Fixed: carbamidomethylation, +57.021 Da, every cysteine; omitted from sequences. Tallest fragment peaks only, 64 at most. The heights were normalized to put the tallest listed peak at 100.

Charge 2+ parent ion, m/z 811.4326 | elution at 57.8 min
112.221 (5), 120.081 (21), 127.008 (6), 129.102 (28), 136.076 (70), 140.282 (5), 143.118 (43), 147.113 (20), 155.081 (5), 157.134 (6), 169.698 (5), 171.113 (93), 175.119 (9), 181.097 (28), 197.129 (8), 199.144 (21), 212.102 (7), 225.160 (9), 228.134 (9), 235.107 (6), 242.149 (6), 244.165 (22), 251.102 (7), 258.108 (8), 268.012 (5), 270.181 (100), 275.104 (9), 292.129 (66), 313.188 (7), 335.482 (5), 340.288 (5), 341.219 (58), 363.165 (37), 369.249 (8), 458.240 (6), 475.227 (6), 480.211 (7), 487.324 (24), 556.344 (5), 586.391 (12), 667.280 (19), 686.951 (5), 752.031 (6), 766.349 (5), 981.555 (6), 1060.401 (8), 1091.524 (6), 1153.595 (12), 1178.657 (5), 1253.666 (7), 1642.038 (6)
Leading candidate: YQAIQSFLDSKPPK
Reliability: fairly confident
Modifications: none; Monoisotopic mass: 1620.8512 Da; Error: -0.3 ppm; Bond coverage: 6 of 13; From protein: Urea amidolyase (DUR1,2, P32528); Position in protein: 322-335; Protein's organism: Saccharomyces cerevisiae; Precursor neutral mass: 1620.851 Da; Order taken from the database: Y1-Q2, I4-D9, S10-K11
Fragment matches:
| m/z | ion |
|---|---|
| 147.113 | y1 |
| 244.165 | y2 |
| 341.219 | y3 |
| 556.344 | y5 |
| 292.129 | b2 |
| 363.165 | b3 |
| 129.102 | y1-18 |
| 275.104 | b2-17 |
| 458.240 | b4-18 |
| 313.188 | QAI internal |
| 120.081 | immonium F |
| 136.076 | immonium Y |

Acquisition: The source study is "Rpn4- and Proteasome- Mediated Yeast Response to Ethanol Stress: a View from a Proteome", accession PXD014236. Sample origin: Saccharomyces cerevisiae. The sample: medium: YPD. The sample was digested using trypsin. Mass spectrometer: Q Exactive HF.